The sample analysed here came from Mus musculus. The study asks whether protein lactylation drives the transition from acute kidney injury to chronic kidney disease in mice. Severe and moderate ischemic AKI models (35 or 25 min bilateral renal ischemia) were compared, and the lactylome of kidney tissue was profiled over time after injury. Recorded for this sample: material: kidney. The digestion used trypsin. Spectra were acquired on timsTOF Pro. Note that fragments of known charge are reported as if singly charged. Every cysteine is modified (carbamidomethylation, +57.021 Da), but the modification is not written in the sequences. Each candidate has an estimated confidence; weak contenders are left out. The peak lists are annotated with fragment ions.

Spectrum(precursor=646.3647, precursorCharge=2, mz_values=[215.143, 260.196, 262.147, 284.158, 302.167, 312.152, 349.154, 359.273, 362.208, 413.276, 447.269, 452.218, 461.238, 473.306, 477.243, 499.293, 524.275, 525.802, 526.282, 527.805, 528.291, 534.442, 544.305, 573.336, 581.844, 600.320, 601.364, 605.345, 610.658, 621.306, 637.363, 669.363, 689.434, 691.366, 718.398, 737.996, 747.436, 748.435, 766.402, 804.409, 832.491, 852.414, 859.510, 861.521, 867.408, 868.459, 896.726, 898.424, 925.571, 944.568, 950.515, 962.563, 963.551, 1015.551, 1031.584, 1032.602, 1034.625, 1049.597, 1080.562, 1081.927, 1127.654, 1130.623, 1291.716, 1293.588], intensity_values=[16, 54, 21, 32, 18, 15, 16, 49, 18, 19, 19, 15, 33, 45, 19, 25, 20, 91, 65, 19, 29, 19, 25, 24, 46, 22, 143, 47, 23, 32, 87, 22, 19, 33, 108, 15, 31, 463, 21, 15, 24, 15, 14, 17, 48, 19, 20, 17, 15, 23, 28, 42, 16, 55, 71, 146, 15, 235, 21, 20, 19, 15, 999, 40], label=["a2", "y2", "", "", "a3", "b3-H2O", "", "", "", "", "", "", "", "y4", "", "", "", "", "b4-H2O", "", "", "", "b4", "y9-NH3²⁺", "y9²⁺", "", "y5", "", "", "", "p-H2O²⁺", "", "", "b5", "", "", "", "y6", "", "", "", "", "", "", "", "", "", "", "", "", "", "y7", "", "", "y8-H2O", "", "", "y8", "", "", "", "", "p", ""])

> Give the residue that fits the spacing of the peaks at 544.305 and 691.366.
The separation is 147.061, consistent with phenylalanine (F) at residue mass 147.068.

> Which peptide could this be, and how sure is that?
{"ELSK(+86.04)FQNVLK": "good"}

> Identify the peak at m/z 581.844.
The peak at m/z 581.844 comes from y9²⁺, that is, the last 9 residues (LSKFQNVLK), charge 2+.